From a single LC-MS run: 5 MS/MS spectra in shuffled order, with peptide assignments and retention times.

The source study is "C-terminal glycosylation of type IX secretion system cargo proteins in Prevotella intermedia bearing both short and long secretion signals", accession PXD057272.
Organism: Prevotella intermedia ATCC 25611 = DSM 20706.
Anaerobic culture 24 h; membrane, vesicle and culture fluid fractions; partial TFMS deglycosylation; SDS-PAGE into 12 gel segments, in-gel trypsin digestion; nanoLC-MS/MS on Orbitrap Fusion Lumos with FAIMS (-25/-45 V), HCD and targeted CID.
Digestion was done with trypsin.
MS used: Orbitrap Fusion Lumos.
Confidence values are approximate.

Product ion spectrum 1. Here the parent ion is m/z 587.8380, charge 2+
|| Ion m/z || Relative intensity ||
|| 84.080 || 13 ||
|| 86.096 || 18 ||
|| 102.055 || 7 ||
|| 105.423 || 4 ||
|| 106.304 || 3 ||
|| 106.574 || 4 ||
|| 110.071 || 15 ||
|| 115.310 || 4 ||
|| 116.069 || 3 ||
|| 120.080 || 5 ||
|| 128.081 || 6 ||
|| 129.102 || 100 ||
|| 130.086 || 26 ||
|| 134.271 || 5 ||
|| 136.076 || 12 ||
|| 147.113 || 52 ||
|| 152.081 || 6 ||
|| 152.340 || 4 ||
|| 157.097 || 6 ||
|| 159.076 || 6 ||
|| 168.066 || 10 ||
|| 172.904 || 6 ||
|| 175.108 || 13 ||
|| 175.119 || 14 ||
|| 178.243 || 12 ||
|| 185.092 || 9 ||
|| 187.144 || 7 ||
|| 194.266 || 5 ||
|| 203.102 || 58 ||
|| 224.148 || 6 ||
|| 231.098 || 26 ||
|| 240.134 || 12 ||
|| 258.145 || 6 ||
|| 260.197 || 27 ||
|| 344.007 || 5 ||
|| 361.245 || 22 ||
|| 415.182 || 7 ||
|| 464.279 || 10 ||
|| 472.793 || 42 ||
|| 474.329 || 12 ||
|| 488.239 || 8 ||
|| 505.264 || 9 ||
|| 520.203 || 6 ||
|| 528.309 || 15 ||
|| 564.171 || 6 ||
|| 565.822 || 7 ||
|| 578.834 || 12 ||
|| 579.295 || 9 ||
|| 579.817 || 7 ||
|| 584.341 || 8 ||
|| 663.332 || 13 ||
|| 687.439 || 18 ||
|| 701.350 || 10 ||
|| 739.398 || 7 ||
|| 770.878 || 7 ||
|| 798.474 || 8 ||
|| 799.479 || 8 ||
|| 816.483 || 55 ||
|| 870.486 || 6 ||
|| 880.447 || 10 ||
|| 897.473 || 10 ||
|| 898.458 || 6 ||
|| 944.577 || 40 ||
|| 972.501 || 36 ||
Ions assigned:
m/z 147.11: y1 +K
m/z 260.20: y2 +L
m/z 361.25: y3 +T
m/z 474.33: y4 +L
m/z 687.44: y6 +NV
m/z 816.48: y7 +E
m/z 944.58: y8 +K
m/z 472.79: y8^2+
m/z 231.10: b2 +TE
m/z 488.24: b4 +KE
m/z 701.35: b6 +NV
m/z 129.10: y1-H2O
m/z 130.09: y1-NH3
m/z 798.47: y7-H2O
m/z 464.28: y8-NH3^2+
m/z 528.31: y9-H2O^2+
m/z 897.47: b8-H2O
m/z 898.46: b8-NH3
m/z 203.10: a2
m/z 578.83: prec-H2O^2+
m/z 240.13: internal EK-H2O
m/z 258.15: internal EK
m/z 84.08: immonium K-NH3
m/z 86.10: immonium L/I
m/z 102.06: immonium E
Proposed peptide: TEKENVLTLK
ID confidence: confident
Eluted at 25.3 min

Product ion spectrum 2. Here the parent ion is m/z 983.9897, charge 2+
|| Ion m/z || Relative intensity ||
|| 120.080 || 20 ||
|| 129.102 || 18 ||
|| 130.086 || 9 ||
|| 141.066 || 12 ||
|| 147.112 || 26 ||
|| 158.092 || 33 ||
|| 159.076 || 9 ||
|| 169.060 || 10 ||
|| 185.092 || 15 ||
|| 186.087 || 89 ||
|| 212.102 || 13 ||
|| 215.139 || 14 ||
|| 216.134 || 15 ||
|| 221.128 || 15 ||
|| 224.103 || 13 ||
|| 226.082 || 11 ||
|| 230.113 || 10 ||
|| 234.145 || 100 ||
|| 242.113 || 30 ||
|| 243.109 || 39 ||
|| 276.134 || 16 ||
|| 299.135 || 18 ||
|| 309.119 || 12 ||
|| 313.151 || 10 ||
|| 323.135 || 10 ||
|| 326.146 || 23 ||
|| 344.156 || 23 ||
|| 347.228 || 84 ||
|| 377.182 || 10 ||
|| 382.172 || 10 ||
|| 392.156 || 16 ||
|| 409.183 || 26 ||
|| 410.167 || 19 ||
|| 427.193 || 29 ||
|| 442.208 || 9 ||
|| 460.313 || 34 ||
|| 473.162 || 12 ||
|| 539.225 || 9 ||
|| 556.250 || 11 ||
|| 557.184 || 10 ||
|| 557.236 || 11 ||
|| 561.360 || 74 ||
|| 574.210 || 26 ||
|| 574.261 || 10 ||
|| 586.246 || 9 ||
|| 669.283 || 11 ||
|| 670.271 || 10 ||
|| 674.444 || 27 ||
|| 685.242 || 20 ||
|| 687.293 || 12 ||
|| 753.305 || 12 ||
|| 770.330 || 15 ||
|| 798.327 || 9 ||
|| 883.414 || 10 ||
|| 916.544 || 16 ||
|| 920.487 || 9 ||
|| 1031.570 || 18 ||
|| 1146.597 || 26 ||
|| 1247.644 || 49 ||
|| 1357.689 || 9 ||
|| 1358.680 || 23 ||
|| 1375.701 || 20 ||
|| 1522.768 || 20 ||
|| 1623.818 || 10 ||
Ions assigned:
m/z 147.11: y1 +K
m/z 234.15: y2 +S
m/z 347.23: y3 +I
m/z 460.31: y4 +I
m/z 561.36: y5 +T
m/z 674.44: y6 +I
m/z 916.54: y8 +NQ
m/z 1031.57: y9 +D
m/z 1146.60: y10 +D
m/z 1247.64: y11 +T
m/z 1375.70: y12 +Q
m/z 1522.77: y13 +F
m/z 1623.82: y14 +T
m/z 186.09: b2 +NA
m/z 243.11: b3 +G
m/z 344.16: b4 +T
m/z 129.10: y1-H2O
m/z 130.09: y1-NH3
m/z 216.13: y2-H2O
m/z 1357.69: y12-H2O
m/z 1358.68: y12-NH3
m/z 169.06: b2-NH3
m/z 226.08: b3-NH3
m/z 326.15: b4-H2O
m/z 427.19: b5-H2O
m/z 574.26: b6-H2O
m/z 158.09: a2
m/z 141.07: internal GT-H2O
m/z 159.08: internal GT
m/z 212.10: internal QT-H2O
m/z 215.14: internal IT
m/z 230.11: internal QT
m/z 276.13: internal FQ
m/z 377.18: internal TFQ
m/z 473.16: internal DDNQ
m/z 120.08: immonium F
Proposed peptide: NAGTTFQTDDNQITIISK
ID confidence: confident
Eluted at 38.7 min

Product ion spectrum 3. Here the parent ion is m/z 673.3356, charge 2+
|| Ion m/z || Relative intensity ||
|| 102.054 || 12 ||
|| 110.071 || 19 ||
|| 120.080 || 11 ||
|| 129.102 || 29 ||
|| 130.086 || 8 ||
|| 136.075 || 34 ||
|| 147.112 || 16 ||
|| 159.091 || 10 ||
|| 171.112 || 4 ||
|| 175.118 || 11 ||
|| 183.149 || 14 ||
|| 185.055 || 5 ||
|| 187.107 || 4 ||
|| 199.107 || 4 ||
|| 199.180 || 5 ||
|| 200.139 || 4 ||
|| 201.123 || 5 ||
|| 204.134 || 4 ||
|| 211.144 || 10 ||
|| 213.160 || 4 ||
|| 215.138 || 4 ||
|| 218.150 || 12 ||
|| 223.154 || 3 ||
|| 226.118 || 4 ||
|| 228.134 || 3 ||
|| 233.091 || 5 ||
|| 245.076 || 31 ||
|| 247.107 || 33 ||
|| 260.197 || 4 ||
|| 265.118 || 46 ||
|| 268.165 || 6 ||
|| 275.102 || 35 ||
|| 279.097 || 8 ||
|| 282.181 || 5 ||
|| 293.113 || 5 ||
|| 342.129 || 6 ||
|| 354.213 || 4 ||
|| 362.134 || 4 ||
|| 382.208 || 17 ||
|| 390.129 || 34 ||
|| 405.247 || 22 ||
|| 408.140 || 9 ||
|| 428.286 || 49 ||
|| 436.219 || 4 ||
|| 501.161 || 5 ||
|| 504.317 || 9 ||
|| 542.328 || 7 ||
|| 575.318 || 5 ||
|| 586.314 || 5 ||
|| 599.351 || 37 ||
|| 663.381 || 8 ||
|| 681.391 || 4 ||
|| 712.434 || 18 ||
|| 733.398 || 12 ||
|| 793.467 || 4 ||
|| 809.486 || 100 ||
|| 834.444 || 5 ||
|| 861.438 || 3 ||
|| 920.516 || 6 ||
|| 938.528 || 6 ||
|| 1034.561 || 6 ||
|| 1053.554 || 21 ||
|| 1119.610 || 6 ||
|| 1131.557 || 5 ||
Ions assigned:
m/z 147.11: y1 +K
m/z 218.15: y2 +A
m/z 428.29: y4 +PL
m/z 542.33: y5 +N
m/z 599.35: y6 +G
m/z 712.43: y7 +L
m/z 809.49: y8 +P
m/z 405.25: y8^2+
m/z 938.53: y9 +E
m/z 1053.55: y10 +D
m/z 293.11: b2 +EY
m/z 408.14: b3 +D
m/z 129.10: y1-H2O
m/z 130.09: y1-NH3
m/z 200.14: y2-H2O
m/z 201.12: y2-NH3
m/z 920.52: y9-H2O
m/z 275.10: b2-H2O
m/z 390.13: b3-H2O
m/z 102.05: a1
m/z 265.12: a2
m/z 171.11: internal LG
m/z 183.15: internal PL-CO
m/z 211.14: internal PL
m/z 245.08: internal DE
m/z 268.17: internal PLG
m/z 279.10: internal YD
m/z 282.18: internal PLA
m/z 342.13: internal DEP
m/z 382.21: internal PLGN
m/z 136.08: immonium Y
Proposed peptide: EYDEPLGNPLAK
ID confidence: confident
Eluted at 37.3 min

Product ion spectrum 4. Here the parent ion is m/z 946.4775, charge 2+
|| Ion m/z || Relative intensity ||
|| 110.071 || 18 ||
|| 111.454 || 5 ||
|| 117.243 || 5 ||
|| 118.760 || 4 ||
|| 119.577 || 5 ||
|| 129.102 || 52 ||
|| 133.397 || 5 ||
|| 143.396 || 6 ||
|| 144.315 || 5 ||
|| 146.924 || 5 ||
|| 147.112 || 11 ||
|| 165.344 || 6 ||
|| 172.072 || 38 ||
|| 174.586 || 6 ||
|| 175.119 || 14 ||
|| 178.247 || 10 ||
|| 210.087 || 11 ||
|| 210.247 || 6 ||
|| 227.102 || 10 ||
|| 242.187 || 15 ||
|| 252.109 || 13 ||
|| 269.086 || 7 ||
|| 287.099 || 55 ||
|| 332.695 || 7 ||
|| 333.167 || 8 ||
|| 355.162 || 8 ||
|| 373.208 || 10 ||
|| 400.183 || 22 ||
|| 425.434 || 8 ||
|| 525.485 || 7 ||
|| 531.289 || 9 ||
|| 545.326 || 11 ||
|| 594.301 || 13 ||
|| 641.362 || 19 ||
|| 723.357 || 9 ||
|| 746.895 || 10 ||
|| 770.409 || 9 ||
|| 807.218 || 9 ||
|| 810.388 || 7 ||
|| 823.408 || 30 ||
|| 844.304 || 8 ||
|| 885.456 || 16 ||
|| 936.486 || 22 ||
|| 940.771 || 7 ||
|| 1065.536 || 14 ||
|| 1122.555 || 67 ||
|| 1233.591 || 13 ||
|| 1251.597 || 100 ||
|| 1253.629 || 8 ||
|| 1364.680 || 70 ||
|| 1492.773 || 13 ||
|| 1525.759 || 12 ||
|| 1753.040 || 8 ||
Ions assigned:
m/z 175.12: y1 +R
m/z 594.30: y4 +YQQ
m/z 823.41: y6 +TQ
m/z 936.49: y7 +I
m/z 1065.54: y8 +E
m/z 1122.56: y9 +G
m/z 1251.60: y10 +E
m/z 1364.68: y11 +I
m/z 1492.77: y12 +K
m/z 746.90: y12^2+
m/z 172.07: b2 +NG
m/z 287.10: b3 +D
m/z 400.18: b4 +L
m/z 641.36: b6 +KI
m/z 770.41: b7 +E
m/z 1233.59: y10-H2O
m/z 269.09: b3-H2O
m/z 242.19: internal LK
Proposed peptide: NGDLKIEGEITQYQQR
ID confidence: confident
Eluted at 32.9 min

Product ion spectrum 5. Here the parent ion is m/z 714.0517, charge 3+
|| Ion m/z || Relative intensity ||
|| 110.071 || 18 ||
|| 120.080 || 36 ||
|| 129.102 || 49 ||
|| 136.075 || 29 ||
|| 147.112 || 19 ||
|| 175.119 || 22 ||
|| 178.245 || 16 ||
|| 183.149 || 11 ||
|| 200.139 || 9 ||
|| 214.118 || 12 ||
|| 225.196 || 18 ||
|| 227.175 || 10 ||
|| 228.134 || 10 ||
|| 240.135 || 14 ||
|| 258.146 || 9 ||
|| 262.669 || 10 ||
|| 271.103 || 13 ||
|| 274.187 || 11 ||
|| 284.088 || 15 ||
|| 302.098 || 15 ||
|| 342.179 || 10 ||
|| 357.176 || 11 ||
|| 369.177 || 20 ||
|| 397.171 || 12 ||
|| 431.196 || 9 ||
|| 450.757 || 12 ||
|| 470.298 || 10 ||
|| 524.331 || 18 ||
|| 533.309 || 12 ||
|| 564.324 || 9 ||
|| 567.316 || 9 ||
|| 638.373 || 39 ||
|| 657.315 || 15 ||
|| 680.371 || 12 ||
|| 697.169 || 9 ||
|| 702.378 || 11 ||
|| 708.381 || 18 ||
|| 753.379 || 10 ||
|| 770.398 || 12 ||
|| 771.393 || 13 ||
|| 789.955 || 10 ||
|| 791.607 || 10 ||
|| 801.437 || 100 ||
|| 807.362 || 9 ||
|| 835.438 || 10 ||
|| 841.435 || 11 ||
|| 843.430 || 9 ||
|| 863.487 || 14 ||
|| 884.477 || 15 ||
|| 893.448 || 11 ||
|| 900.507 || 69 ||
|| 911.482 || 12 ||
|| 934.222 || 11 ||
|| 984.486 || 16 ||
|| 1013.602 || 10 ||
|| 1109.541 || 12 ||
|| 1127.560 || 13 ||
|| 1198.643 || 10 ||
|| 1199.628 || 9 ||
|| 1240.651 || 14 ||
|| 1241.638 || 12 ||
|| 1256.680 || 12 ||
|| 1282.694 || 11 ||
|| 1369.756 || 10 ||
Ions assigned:
m/z 175.12: y1 +R
m/z 274.19: y2 +V
m/z 524.33: y4 +HL
m/z 262.67: y4^2+
m/z 638.37: y5 +N
m/z 801.44: y6 +Y
m/z 900.51: y7 +V
m/z 450.76: y7^2+
m/z 1013.60: y8 +I
m/z 564.32: y9^2+ +N
m/z 1256.68: y10 +E
m/z 1369.76: y11 +I
m/z 863.49: y14^2+ +EKV
m/z 302.10: b3 +EGD
m/z 771.39: b7
m/z 884.48: b8 +I
m/z 1127.56: b10 +EN
m/z 1240.65: b11 +I
m/z 789.96: y13-H2O^2+
m/z 284.09: b3-H2O
m/z 397.17: b4-H2O
m/z 753.38: b7-H2O
m/z 1109.54: b10-H2O
m/z 708.38: prec-NH3^3+
m/z 200.14: internal NI-CO
m/z 228.13: internal NI
m/z 240.14: internal EK-H2O
m/z 258.15: internal EK
m/z 357.18: internal IEN
m/z 470.30: internal IEKV
m/z 110.07: immonium H
m/z 136.08: immonium Y
Proposed peptide: EGDIEKVIENIVYNHLVR
ID confidence: confident
Eluted at 55.2 min